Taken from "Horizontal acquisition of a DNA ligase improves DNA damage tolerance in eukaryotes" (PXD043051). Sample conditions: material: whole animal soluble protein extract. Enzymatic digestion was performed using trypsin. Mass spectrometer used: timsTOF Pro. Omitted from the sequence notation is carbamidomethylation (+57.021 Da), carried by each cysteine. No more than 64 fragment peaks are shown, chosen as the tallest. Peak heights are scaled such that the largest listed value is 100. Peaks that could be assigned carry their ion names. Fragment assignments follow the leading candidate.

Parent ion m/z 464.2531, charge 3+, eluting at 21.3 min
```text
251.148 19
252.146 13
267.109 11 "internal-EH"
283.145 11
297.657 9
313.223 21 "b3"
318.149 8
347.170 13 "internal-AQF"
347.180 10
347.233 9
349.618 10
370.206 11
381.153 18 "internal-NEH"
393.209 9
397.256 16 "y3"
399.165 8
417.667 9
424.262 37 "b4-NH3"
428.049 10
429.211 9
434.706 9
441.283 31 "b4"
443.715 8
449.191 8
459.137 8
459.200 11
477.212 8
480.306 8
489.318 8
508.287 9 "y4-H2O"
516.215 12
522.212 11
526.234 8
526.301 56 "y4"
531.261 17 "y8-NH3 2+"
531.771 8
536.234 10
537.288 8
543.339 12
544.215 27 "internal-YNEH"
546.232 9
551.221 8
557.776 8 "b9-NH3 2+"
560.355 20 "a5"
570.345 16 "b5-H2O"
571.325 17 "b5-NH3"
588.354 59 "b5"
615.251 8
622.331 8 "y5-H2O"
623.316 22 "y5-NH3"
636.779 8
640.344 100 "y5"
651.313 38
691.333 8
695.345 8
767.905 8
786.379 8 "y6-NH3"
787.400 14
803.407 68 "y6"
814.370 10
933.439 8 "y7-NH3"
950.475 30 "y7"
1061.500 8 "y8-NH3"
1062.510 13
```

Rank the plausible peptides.
KIAQFYNEHLK
Est. probability: 99%

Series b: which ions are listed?
b3, b4 and b5.

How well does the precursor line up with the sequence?
Calculation gives m/z 464.2541, hence an error of -2.2 ppm.